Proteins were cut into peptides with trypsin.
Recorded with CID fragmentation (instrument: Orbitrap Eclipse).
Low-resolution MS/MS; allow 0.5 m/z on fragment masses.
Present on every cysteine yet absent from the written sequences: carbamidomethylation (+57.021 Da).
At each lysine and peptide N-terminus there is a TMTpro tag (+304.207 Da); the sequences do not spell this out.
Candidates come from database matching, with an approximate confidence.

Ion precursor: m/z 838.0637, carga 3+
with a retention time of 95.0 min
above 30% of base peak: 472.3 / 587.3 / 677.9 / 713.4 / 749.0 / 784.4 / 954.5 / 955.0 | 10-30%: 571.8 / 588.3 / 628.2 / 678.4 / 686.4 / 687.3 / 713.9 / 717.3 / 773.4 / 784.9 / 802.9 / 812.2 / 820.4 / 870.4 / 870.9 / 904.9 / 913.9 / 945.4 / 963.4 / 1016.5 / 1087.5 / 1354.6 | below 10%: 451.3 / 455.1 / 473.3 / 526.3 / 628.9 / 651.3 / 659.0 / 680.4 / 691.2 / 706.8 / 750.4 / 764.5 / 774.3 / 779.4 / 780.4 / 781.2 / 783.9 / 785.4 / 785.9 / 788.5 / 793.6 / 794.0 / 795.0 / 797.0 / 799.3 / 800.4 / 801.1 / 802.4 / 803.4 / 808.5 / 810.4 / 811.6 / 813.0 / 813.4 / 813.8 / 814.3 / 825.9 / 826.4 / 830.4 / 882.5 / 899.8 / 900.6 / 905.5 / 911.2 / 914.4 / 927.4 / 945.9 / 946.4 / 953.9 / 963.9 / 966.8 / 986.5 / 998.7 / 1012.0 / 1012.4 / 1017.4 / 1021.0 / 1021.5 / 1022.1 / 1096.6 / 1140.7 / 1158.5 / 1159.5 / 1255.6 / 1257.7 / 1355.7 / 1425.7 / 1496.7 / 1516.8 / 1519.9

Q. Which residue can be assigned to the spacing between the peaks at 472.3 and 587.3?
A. The difference is 115.0, which corresponds to aspartate (D), residue mass 115.0.

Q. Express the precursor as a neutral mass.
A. 2511.169 Da, i.e. (m/z − 1.00728) × 3.

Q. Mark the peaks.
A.
472.3: y4+
587.3: y5+
686.4: y6+
773.4: y7+
830.4: y8+
945.4: y9+
1016.5: y10+
1087.5: y11+
1158.5: y12+
1257.7: y13+
780.4: b5+
1255.6: b9+
1354.6: b10+
677.9: b10++
1425.7: b11+
713.4: b11++
1496.7: b12+
749.0: b12++
784.4: b13++
870.4: b15++
913.9: b16++
963.4: b17++
1021.0: b18++
927.4: y9-H2O+
904.9: b16-H2O++
954.5: b17-H2O++
588.3: y5+ iso1
774.3: y7+ iso1
1017.4: y10+ iso1
1159.5: y12+ iso1
1355.7: b10+ iso1

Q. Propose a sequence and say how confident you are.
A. DASMAMCALVAAADGSVDPAER
Certainty: almost certain

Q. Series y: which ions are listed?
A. y4, y5, y6, y7, y8, y9, y10, y11, y12 and y13.

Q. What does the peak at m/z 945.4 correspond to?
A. The identity of the m/z 945.4 peak is y9+: the last 9 residues (DGSVDPAER), charge 1+.

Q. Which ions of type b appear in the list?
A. b5, b9, b10, b11, b12, b13, b15, b16, b17 and b18.

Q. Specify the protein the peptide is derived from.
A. Putative tellurium resistance protein (KY5_7943c, A0A291QML5), residues 62 to 83.